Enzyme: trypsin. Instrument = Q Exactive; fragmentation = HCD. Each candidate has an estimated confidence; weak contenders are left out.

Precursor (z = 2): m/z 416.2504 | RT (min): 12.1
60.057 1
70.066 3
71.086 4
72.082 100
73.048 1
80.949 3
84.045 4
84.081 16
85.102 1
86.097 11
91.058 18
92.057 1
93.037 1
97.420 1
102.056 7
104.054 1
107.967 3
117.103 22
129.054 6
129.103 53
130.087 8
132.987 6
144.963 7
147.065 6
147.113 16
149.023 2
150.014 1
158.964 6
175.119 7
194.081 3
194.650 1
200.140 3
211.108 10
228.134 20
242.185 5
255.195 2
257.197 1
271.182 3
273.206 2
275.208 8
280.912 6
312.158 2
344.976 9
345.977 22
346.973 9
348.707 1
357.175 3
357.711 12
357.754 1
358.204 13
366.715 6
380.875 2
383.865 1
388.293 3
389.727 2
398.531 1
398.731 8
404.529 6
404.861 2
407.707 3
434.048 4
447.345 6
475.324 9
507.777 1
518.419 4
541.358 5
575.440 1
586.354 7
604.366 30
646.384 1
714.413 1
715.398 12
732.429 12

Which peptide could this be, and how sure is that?
VQESLKK
P(correct): 99%

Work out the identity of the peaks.
72.082 -> imm. V, 84.045 -> imm. E-H2O, 84.081 -> imm. K-NH3, 86.097 -> imm. L/I, 102.056 -> imm. E, 129.103 -> y1-H2O, 130.087 -> y1-NH3, 147.113 -> y1, 200.140 -> a2, 211.108 -> b2-NH3, 228.134 -> b2, 242.185 -> LK internal, 257.197 -> y2-H2O, 275.208 -> y2, 357.175 -> b3, 357.711 -> y6-H2O(2+), 358.204 -> y6-NH3(2+), 366.715 -> y6(2+), 388.293 -> y3, 475.324 -> y4, 586.354 -> y5-H2O, 604.366 -> y5, 714.413 -> y6-H2O, 715.398 -> y6-NH3, 732.429 -> y6

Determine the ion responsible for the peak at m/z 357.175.
The peak at m/z 357.175 is assigned to b3, which represents the first 3 residues (VQE), charge 1+.

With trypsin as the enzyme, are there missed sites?
1 left uncut: after K6.

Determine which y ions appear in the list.
y1, y2, y3, y4, y5 and y6.

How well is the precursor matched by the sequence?
The m/z should be 416.2504 in theory, so the error is +0.1 ppm.